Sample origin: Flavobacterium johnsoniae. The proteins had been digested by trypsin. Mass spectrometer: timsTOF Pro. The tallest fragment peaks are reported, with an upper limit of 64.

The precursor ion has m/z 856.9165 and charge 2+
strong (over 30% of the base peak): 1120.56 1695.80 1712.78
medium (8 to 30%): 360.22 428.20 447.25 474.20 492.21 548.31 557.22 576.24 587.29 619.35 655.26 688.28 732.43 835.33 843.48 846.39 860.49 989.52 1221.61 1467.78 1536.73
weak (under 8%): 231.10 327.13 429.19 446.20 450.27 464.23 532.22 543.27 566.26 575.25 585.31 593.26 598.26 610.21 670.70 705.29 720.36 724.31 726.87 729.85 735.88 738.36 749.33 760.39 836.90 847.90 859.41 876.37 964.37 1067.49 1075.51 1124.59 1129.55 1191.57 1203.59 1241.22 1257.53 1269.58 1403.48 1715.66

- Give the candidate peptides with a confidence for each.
  ENTFTMEQLATSVNK - 0.98

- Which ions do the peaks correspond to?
  1120.56 y10
989.52 y9
548.31 y5
860.49 y8
492.21 b4
732.43 y7
1221.61 y11
619.35 y6
447.25 y4
474.20 b4-H2O
576.24 b5-NH3
360.22 y3
835.33 b7-H2O
593.26 b5
847.90 prec-H2O++
964.37 b8-NH3
724.31 b6
575.25 b5-H2O
726.87 y13-NH3++
327.13 b3-H2O
1203.59 y11-H2O

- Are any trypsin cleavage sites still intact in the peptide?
  No site was missed.

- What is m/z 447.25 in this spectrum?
  The peak at m/z 447.25 is y4: the last 4 residues (SVNK), charge 1+.

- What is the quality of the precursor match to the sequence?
  Against the calculated m/z of 856.9116, the error is +5.7 ppm.